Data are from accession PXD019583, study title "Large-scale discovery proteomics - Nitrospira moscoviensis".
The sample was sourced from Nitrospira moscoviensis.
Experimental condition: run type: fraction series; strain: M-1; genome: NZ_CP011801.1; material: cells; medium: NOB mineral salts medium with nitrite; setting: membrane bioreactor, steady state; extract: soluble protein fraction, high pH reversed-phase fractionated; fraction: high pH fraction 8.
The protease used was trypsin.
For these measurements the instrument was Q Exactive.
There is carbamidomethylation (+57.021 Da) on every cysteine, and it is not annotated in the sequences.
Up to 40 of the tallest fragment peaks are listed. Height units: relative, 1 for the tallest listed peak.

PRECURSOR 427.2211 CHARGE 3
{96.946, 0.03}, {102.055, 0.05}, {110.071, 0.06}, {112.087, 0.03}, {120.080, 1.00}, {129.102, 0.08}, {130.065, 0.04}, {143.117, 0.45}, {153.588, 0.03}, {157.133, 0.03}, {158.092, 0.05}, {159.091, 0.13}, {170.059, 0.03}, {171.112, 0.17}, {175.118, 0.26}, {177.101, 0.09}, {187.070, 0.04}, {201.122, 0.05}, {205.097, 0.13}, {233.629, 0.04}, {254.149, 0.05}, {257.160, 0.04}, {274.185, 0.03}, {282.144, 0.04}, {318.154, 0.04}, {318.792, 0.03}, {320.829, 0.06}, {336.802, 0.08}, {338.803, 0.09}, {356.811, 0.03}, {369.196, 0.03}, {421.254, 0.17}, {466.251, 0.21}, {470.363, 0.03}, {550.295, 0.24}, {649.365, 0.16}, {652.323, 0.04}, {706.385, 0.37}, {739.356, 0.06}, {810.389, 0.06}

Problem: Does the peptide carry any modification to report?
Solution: No reportable modification.

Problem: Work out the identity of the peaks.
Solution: y1 = 175.118, y3 = 369.196, y4 = 466.251, y4^2 = 233.629, y5 = 652.323, y6 = 739.356, y7 = 810.389, b2 = 171.112, y1-17 = 158.092, y5-17^2 = 318.154, b3-18 = 282.144, a2 = 143.117, E immonium = 102.055, H immonium = 110.071, R-17 immonium = 112.087, W immonium = 159.091

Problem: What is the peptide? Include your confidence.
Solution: GLEGIASWPGHR, secure
Likely also present: FGVEFVR (2+), giving b2 = 205.097, y2 = 274.185, y3 = 421.254, y4 = 550.295, y5 = 649.365, y6 = 706.385